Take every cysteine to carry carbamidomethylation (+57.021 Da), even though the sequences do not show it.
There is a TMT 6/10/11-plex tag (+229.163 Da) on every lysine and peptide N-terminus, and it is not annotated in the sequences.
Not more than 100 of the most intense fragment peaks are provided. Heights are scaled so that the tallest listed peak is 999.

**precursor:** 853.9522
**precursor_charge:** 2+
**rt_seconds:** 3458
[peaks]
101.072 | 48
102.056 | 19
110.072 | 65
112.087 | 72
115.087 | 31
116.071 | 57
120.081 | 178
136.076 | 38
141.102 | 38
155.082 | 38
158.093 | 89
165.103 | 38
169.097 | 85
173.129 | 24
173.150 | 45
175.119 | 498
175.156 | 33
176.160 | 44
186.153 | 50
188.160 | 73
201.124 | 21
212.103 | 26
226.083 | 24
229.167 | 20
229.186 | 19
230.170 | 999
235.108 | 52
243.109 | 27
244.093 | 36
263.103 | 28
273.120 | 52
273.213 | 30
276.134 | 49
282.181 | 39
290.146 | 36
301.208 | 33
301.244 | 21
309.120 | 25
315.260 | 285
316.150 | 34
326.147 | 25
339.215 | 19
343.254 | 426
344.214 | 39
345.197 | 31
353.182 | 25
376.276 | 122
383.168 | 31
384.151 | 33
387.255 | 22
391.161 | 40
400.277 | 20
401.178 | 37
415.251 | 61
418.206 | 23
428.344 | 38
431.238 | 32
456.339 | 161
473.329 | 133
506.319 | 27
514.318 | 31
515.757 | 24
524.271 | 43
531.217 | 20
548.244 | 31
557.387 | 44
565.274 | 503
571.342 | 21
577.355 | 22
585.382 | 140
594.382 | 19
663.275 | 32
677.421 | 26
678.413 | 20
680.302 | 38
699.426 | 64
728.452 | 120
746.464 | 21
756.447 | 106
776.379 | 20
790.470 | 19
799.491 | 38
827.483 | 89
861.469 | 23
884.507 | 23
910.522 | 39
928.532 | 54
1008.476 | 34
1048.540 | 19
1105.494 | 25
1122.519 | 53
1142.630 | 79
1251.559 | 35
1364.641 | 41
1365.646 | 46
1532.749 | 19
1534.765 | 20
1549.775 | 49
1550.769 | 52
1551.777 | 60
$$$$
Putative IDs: {"LLENGATVDFQDR": "confident"}
Modifications: only the fixed ones
Molecular formula: C71[13C]4H120N19[15N]O25
Calculated mass: 1705.8838 Da
Precursor mass error: +3.5 ppm
Backbone bonds with an ion: 12 of 12
Source protein: Ankyrin repeat domain-containing protein 2 (Ankrd2, Q9WV06)
Taxon: Mus musculus
Peak annotations: [(230.170, "cleaved tag"), (565.274, "y_4"), (175.119, "y_1"), (343.254, "b_1"), (315.260, "a_1"), (120.081, "imm F"), (456.339, "b_2"), (585.382, "b_3"), (728.452, "a_5"), (756.447, "b_5"), (827.483, "b_6"), (158.093, "y_1-NH3"), (1142.630, "b_9"), (112.087, "imm R-NH3"), (699.426, "b_4"), (928.532, "b_7"), (1122.519, "y_10"), (235.108, "internal-DF-CO"), (273.120, "y_2-NH3"), (276.134, "internal-FQ"), (101.072, "imm Q"), (1365.646, "y_12 M+1"), (557.387, "a_3"), (1364.641, "y_12"), (391.161, "internal-DFQ"), (910.522, "b_7-H2O"), (428.344, "a_2"), (680.302, "y_5"), (799.491, "a_6"), (401.178, "y_3-NH3"), (244.093, "internal-EN"), (290.146, "y_2"), (1251.559, "y_11"), (316.150, "internal-TVD"), (1008.476, "y_9"), (663.275, "y_5-NH3"), (548.244, "y_4-NH3"), (263.103, "internal-DF"), (243.109, "internal-NGA"), (1105.494, "y_10-NH3"), (226.083, "internal-EN-H2O"), (173.129, "internal-TV-CO"), (418.206, "y_3"), (201.124, "internal-TV"), (102.056, "imm E")]

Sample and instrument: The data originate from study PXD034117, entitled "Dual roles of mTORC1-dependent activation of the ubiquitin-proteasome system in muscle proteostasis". The sample is from Mus musculus. Experimental condition: material: skeletal muscle. Protease for the digest: trypsin. Source instrument: Q Exactive HF.